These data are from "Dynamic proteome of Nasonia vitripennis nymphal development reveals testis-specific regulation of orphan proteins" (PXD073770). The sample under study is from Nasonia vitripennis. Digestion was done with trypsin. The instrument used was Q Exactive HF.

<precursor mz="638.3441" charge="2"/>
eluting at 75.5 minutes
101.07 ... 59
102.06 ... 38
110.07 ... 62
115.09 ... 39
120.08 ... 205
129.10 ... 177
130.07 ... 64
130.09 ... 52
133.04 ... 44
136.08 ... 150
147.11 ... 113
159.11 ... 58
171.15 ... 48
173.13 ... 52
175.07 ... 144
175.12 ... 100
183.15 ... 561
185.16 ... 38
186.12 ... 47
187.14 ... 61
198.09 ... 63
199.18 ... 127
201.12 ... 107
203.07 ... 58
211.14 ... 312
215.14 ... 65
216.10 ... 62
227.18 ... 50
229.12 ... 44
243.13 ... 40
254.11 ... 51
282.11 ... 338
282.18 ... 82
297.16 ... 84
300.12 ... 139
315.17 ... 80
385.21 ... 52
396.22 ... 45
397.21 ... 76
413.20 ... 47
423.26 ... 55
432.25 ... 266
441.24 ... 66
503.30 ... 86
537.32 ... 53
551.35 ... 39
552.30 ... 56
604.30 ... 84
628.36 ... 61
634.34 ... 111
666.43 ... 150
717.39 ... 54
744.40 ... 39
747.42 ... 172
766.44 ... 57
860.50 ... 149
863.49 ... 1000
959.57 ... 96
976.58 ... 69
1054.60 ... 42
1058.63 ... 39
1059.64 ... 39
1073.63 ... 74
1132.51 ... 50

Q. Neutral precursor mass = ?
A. By the relation M = (m/z − 1.00728) × 2, M is 1274.674 Da.

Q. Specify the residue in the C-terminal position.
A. The residue is lysine (K).

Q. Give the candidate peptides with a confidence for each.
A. DSPLPTIEYLK
Match probability: 99%
Other possibilities: none

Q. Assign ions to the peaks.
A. 102.06 (immonium E), 129.10 (y1-H2O), 130.09 (y1-NH3), 136.08 (immonium Y), 147.11 (y1), 175.07 (a2), 203.07 (b2), 282.11 (b3-H2O), 300.12 (b3), 385.21 (a4), 413.20 (b4), 423.26 (y3), 432.25 (y7^2), 441.24 (PTIE internal), 537.32 (y9^2), 552.30 (y4), 604.30 (PTIEY internal), 717.39 (PTIEYL internal), 766.44 (y6), 863.49 (y7), 976.58 (y8), 1073.63 (y9)

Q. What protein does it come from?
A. Inositol 2-dehydrogenase (100120331, A0A7M7HEE9), residues 200 to 210.